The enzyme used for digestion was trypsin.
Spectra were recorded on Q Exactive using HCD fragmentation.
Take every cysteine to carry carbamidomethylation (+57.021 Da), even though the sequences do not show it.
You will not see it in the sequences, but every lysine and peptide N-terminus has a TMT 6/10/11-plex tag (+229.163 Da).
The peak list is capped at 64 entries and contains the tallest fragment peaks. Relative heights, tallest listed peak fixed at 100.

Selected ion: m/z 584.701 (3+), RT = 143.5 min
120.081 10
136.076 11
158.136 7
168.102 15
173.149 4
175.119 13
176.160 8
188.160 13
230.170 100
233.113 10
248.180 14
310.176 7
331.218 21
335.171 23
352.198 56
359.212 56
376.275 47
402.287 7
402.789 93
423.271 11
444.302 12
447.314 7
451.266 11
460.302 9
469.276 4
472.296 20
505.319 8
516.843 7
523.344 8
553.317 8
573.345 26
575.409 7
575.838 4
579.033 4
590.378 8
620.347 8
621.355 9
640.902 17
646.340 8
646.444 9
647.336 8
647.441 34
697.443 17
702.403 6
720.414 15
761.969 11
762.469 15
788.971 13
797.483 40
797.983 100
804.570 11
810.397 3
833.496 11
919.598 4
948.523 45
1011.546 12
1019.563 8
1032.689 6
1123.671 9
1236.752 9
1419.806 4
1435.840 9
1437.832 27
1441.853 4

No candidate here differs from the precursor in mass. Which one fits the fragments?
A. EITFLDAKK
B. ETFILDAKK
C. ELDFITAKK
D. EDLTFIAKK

Final answer: A, EITFLDAKK. b and y ions matched in the spectrum: 17 for A, 13 for B, 9 for C and 7 for D.

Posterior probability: 99%
Assigned peaks:
y1 +K	376.28
y3 +AK	804.57
y3++	402.79
y4 +D	919.60
y4++	460.30
y5 +L	1032.69
y5++	516.84
y6++ +F	590.38
y7++ +T	640.90
y8++ +I	697.44
b1 +E	359.21
b2 +I	472.30
b3 +T	573.35
b4 +F	720.41
b5 +L	833.50
b6 +D	948.52
b7 +A	1019.56
b4-H2O	702.40
a1	331.22
a2	444.30
imm(F)	120.08
whole tag	230.17